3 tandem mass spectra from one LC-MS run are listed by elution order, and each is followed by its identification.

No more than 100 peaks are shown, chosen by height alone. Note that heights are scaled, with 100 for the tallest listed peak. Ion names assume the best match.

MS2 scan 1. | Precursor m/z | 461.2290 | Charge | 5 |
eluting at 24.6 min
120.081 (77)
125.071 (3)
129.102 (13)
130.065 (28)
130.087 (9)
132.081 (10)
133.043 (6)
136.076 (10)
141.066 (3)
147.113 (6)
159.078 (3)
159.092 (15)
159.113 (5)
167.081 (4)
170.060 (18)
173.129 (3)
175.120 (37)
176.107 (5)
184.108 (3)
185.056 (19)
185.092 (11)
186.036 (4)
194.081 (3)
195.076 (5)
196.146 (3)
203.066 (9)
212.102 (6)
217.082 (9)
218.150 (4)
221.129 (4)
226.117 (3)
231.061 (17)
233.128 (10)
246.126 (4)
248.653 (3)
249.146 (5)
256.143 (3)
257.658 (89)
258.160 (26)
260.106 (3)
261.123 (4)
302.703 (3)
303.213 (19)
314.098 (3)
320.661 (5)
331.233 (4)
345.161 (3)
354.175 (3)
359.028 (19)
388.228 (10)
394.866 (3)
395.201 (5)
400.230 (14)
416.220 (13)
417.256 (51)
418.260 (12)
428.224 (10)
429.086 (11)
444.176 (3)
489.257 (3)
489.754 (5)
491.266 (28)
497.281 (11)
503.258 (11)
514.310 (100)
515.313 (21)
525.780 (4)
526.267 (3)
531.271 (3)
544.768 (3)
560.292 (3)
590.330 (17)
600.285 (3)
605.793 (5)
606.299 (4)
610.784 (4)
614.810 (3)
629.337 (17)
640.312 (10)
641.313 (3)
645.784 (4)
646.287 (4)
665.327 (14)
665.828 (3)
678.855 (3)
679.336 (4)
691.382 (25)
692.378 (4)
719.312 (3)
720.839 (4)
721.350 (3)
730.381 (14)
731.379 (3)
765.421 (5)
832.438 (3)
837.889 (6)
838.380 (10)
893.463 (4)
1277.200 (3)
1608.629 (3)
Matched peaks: 120.081 -> imm(F); 133.043 -> imm(C(cam)); 159.092 -> imm(W); 175.120 -> y1; 184.108 -> a2; 195.076 -> b2-NH3; 212.102 -> b2; 217.082 -> int TD; 249.146 -> y4-NH3++; 257.658 -> y4++; 258.160 -> y4++ isotope; 303.213 -> y2; 354.175 -> b6-H2O++; 400.230 -> y3-NH3; 416.220 -> y7++; 417.256 -> y3; 418.260 -> y3 isotope; 489.754 -> b8++; 497.281 -> y4-NH3; 514.310 -> y4; 515.313 -> y4 isotope; 629.337 -> y5; 730.381 -> y6; 731.379 -> y6 isotope
Proposed peptide: NPDRELRPWC[Carbamidomethyl]FTTDPNKR (near certain)
PTMs: carbamidomethylation on C10 | Calculated mass: 2301.1073 Da | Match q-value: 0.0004 | Order not shown by the fragments: N1-P2, D3-P8, W9-F11

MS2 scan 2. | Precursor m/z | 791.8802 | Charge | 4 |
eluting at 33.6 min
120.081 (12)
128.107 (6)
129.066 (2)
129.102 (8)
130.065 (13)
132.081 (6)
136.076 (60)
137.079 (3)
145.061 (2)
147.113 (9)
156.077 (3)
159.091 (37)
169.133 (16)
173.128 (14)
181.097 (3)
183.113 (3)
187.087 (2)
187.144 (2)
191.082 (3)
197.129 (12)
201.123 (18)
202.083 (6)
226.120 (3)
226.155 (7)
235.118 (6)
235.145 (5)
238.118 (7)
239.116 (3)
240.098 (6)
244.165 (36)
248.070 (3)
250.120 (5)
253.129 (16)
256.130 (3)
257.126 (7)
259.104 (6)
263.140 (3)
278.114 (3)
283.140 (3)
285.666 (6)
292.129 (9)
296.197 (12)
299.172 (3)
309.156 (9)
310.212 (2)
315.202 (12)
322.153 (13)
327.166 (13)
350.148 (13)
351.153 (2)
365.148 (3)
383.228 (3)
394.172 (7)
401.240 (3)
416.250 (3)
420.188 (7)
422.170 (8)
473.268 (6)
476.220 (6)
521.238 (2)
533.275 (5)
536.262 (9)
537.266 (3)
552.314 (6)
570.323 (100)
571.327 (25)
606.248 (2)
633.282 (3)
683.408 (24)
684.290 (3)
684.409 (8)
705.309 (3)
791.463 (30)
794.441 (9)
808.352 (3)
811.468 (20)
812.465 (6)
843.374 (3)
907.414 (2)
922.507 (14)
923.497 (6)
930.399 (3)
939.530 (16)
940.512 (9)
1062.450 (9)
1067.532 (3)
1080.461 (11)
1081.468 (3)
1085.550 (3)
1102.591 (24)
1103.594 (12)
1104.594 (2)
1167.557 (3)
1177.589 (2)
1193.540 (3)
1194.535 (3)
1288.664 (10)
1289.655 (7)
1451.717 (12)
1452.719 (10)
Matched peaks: 129.102 -> y1-H2O; 136.076 -> imm(Y); 137.079 -> imm(Y) isotope; 145.061 -> int SG; 147.113 -> y1; 159.091 -> imm(W); 173.128 -> a2; 183.113 -> b2-H2O; 201.123 -> b2; 202.083 -> int SN; 226.155 -> y2-H2O; 235.145 -> int YV-CO; 238.118 -> int PGT-H2O; 244.165 -> y2; 248.070 -> int SC[Carbamidomethyl]; 250.120 -> int NY-CO; 256.130 -> int PGT; 257.126 -> int QQ; 259.104 -> int GSN; 263.140 -> int YV; 278.114 -> int NY; 285.666 -> y6++; 292.129 -> int YQ; 296.197 -> b3-H2O; 315.202 -> y3; 322.153 -> int YW-CO; 327.166 -> int PGTA; 350.148 -> int YW; 351.153 -> int YW isotope; 365.148 -> int SNY; 383.228 -> b4-H2O; 401.240 -> b4; 416.250 -> y4; 420.188 -> int YQQ; 422.170 -> int GSNY; 473.268 -> y5; 533.275 -> int YQQL; 552.314 -> y6-H2O; 570.323 -> y6; 571.327 -> y6 isotope; 683.408 -> y7; 684.409 -> y7 isotope; 794.441 -> y8-NH3; 811.468 -> y8; 812.465 -> y8 isotope; 922.507 -> y9-NH3; 939.530 -> y9; 1062.450 -> b11-H2O; 1080.461 -> b11; 1081.468 -> b11 isotope; 1085.550 -> y10-NH3; 1102.591 -> y10; 1103.594 -> y10 isotope; 1104.594 -> y10 2nd isotope; 1193.540 -> b12; 1194.535 -> b12 isotope; 1288.664 -> y11; 1451.717 -> y12; 1452.719 -> y12 isotope
Proposed peptide: VTISC[Carbamidomethyl]SGSSSNIGSNYVYWYQQLPGTAPK (near certain)
PTMs: carbamidomethylation on C5 | Calculated mass: 3163.4921 Da | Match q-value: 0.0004 | Order not shown by the fragments: V1-T2, I3-S4, C5-N11, G13-V17

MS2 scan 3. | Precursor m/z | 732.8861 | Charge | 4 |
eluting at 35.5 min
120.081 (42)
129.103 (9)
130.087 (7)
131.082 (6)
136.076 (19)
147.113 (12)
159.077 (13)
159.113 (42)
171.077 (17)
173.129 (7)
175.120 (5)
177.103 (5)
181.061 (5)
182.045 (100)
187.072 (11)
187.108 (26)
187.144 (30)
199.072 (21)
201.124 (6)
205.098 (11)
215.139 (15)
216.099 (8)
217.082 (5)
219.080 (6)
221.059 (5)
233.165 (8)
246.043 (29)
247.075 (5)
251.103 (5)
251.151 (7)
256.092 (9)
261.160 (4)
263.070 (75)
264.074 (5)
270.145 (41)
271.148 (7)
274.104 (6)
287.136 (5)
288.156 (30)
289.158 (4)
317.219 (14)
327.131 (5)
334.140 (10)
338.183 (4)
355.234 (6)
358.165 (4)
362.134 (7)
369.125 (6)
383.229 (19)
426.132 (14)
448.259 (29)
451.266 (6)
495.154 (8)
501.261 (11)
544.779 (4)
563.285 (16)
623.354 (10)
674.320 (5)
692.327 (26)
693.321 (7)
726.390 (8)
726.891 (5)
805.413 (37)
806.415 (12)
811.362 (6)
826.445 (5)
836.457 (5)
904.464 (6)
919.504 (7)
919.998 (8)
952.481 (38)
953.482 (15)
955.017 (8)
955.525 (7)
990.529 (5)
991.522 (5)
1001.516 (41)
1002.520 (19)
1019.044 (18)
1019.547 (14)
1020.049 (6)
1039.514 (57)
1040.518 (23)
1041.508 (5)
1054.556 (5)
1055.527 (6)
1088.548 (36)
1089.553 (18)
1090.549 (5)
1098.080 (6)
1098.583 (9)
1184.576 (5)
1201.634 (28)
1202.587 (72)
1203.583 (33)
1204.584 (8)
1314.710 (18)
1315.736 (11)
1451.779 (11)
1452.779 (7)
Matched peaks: 120.081 -> imm(F); 159.113 -> a2; 175.120 -> y1; 187.108 -> b2; 216.099 -> int SAG; 256.092 -> int GES-H2O; 270.145 -> b3-H2O; 271.148 -> b3-H2O isotope; 274.104 -> int GES; 287.136 -> int SAGA; 288.156 -> b3; 289.158 -> b3 isotope; 334.140 -> int FGE; 338.183 -> int SLH; 383.229 -> b4-H2O; 451.266 -> int SLHL; 501.261 -> y9++; 544.779 -> y10++; 623.354 -> y5; 726.390 -> y13++; 726.891 -> y13++ isotope; 826.445 -> y15++; 904.464 -> y8; 919.504 -> y17++; 919.998 -> y17++ isotope; 955.017 -> y18++; 955.525 -> y18++ isotope; 990.529 -> y19++; 1001.516 -> y9; 1002.520 -> y9 isotope; 1019.044 -> y20++; 1019.547 -> y20++ isotope; 1020.049 -> y20++ 2nd isotope; 1054.556 -> y21++; 1088.548 -> y10; 1089.553 -> y10 isotope; 1090.549 -> y10 2nd isotope; 1098.080 -> y22++; 1098.583 -> y22++ isotope; 1201.634 -> y11; 1314.710 -> y12; 1451.779 -> y13; 1452.779 -> y13 isotope
Proposed peptide: SVTLFGESAGAASVSLHLLSPGSHSLFTR (near certain)
PTMs: none | Calculated mass: 2927.5141 Da | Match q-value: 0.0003 | Order not shown by the fragments: S1-V2, L4-E7, S13-V14, S15-L16, G22-H24, S25-T28
Apparently also in the isolation window: DM[Oxidation]YSFLEDMGLK [z=2] - 147.113 -> y1; 263.070 -> b2; 317.219 -> y3; 426.132 -> b3; 448.259 -> y4; 563.285 -> y5; 692.327 -> y6; 805.413 -> y7; 952.481 -> y8; 1039.514 -> y9

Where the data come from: Species sampled: Homo sapiens. Serum diluted in 8 M urea, reduced (DTT), alkylated (IAA), trypsin digested, SepPak desalted; 500 ng on EASY-nLC 1200 with 40 cm C18 column, Q Exactive HF, data-dependent top-15 HCD. Sample conditions: material: serum; clinical group: HLA-conferred type 1 diabetes risk. Proteins were subjected to digestion with trypsin. Spectra were recorded on Q Exactive HF using HCD fragmentation.